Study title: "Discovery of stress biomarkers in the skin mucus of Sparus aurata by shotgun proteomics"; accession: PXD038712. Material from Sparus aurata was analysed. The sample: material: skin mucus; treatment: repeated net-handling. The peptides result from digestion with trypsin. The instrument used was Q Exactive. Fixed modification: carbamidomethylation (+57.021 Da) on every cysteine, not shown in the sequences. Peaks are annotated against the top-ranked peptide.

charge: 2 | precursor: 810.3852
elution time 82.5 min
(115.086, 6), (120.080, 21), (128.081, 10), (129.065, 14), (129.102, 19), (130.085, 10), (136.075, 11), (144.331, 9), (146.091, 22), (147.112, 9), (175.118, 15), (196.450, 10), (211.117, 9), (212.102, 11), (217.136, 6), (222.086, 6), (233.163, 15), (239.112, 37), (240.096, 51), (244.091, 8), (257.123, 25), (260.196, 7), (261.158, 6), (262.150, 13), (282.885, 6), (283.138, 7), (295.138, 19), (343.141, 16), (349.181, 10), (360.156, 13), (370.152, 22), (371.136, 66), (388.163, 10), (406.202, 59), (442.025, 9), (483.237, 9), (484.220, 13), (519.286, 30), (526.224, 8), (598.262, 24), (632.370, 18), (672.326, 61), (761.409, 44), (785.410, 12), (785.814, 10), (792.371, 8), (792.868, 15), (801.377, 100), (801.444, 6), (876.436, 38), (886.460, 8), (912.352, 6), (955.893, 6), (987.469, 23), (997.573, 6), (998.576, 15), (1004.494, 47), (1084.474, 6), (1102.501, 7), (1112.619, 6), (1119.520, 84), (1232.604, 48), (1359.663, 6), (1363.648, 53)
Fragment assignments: 175.12 [y(1) +R]; 262.15 [y(2) +S]; 349.18 [y(3) +S]; 406.20 [y(4) +G]; 519.29 [y(5) +L]; 632.37 [y(6) +L]; 761.41 [y(7) +E]; 876.44 [y(8) +D]; 1004.49 [y(9) +Q]; 1119.52 [y(10) +D]; 1232.60 [y(11) +L]; 1363.65 [y(12) +M]; 257.12 [b(2) +QQ]; 388.16 [b(3) +M]; 987.47 [y(9)-NH3]; 1102.50 [y(10)-NH3]; 239.11 [b(2)-H2O]; 240.10 [b(2)-NH3]; 370.15 [b(3)-H2O]; 371.14 [b(3)-NH3]; 483.24 [b(4)-H2O]; 484.22 [b(4)-NH3]; 598.26 [b(5)-H2O]; 801.38 [precursor-H2O++]; 244.09 [internal DQ]; 360.16 [internal MLD]
Leading candidate: QQMLDQDELLGSSR (prob. 99%)
Modified residues: none
Formula: C65H110N20O26S
Theoretical neutral mass: 1618.7621 Da
Cleavages seen: 12 of 13
Protein: Kinesin-like protein (KIF5B, A0A671WMP3)